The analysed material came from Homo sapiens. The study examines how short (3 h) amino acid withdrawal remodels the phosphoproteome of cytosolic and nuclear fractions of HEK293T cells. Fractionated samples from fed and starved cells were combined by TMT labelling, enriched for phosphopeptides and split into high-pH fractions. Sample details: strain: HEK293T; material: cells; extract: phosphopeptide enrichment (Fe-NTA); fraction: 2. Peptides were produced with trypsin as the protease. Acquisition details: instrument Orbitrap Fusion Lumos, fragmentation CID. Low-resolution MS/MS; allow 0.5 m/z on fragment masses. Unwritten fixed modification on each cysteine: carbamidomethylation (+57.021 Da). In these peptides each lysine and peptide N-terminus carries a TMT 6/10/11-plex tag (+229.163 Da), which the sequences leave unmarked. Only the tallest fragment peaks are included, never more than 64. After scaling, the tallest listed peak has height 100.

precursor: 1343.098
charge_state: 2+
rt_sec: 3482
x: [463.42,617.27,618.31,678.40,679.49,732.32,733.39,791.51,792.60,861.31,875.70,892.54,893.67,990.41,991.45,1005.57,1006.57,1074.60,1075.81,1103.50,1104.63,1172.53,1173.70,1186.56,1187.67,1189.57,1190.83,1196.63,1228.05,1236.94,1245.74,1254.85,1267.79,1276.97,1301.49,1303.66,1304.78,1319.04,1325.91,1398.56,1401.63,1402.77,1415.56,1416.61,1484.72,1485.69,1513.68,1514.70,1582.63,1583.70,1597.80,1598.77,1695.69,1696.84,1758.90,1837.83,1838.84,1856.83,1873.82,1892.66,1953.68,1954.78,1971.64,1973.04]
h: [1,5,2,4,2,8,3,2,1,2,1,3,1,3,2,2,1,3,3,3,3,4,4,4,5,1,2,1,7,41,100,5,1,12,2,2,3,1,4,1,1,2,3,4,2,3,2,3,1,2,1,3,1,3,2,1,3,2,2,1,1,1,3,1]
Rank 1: NSADDEELT(ph)NDS(ph)LTLSQSK
Posterior probability: 95%
Runners-up: none in contention
Modified residues: phosphorylation on T9 and phosphorylation on S12; Chemical formula: C98[13C]8H177N25[15N]2O49P2; Calculated monoisotopic mass: 2684.1873 Da; Backbone bonds with an ion: 10 of 18; Protein: PHD finger protein 14 (PHF14, O94880); Position in protein: 279-297; Taxon: Homo sapiens; Measured neutral mass: 2684.181 Da
Peak labels: 617.27 b4+ | 618.31 b4+ 13C | 678.40 y4+ | 679.49 y4+ 13C | 732.32 b5+ | 733.39 b5+ 13C | 791.51 y5+ | 892.54 y6+ | 893.67 y6+ 13C | 990.41 b7+ | 991.45 b7+ 13C | 1005.57 y7+ | 1006.57 y7+ 13C | 1074.60 y8-H3PO4+ | 1103.50 b8+ | 1172.53 y8+ | 1173.70 y8+ 13C | 1186.56 b9-H3PO4+ | 1189.57 y9-H3PO4+ | 1303.66 y10-H3PO4+ | 1398.56 b10+ | 1415.56 b11-H3PO4+ | 1484.72 y11-H3PO4+ | 1582.63 b12-H3PO4+ | 1597.80 y12-H3PO4+ | 1695.69 b13-H3PO4+